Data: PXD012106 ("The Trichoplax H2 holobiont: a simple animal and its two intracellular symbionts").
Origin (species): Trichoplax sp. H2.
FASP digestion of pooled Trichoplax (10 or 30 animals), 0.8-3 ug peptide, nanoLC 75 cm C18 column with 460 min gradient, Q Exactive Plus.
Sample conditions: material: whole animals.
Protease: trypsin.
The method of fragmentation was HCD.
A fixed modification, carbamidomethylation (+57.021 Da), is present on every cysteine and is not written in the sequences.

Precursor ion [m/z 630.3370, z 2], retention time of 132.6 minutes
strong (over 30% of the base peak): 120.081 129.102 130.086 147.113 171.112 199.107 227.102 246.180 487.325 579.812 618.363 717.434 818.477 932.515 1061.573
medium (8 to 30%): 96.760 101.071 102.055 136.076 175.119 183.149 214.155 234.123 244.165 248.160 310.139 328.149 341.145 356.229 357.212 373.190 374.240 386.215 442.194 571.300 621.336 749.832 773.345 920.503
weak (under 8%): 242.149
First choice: TPENTVMLQVK
Estimated confidence: almost certain, 99%
Modifications: none | Elemental formula: C54H94N14O18S | Precursor error: +0.3 ppm | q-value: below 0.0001 | Observed mass: 1258.659 Da
Identified fragments:
mz,ion
101.07,Imm-Q
102.06,Imm-E
129.10,y1-H2O
130.09,y1-NH3
147.11,y1
171.11,a2
199.11,b2
214.16,internal LQ-CO
227.10,internal PE
242.15,internal LQ
246.18,y2
310.14,b3-H2O
328.15,b3
341.15,internal PEN
356.23,y3-H2O
357.21,y3-NH3
373.19,internal MLQ
374.24,y3
442.19,b4
487.33,y4
571.30,y10-NH3++
579.81,y10++
618.36,y5
621.34,p-H2O++
717.43,y6
773.35,b7
818.48,y7
932.52,y8
1061.57,y9